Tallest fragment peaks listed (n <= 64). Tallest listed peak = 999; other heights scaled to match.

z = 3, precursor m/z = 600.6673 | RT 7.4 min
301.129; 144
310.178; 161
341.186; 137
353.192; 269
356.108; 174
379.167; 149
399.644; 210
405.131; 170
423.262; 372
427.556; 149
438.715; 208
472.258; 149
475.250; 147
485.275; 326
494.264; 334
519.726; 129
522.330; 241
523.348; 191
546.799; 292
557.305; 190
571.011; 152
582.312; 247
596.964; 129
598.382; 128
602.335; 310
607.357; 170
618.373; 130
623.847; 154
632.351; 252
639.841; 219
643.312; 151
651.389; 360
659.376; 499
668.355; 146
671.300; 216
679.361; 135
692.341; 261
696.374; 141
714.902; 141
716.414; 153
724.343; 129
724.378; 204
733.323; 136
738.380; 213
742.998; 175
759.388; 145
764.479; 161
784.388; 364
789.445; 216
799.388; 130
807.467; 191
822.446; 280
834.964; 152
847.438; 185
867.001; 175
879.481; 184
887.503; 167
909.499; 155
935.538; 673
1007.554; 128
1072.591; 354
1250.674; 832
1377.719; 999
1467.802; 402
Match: DAGKIDKHLYHVLYK
Confidence: 99%
Lower-ranked matches: -
Modified residues: none
Formula: C84H130N22O22
Calculated monoisotopic mass: 1798.9730 Da
Mass error: +3.9 ppm
Species: Saccharomyces cerevisiae
Measured neutral mass: 1798.980 Da
Residues the ladder does not order: D1-A2, G3-K4, D6-K7, Y14-K15
Explained peaks: y2 at 310.178; y3 at 423.262; b5 at 485.275; y4 at 522.330; b11++ at 639.841; y5 at 659.376; y11++ at 714.902; y13++ at 807.467; y6 at 822.446; b8-H2O at 847.438; y7 at 935.538; y8 at 1072.591; b12 at 1377.719

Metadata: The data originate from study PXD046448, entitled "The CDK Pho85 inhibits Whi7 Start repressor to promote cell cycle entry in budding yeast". Biological source: Saccharomyces cerevisiae. Experimental condition: genotype: wild type; method: TiO2 phospho enrichment, timsTOF Flex ddaPASEF. The proteins had been digested by trypsin.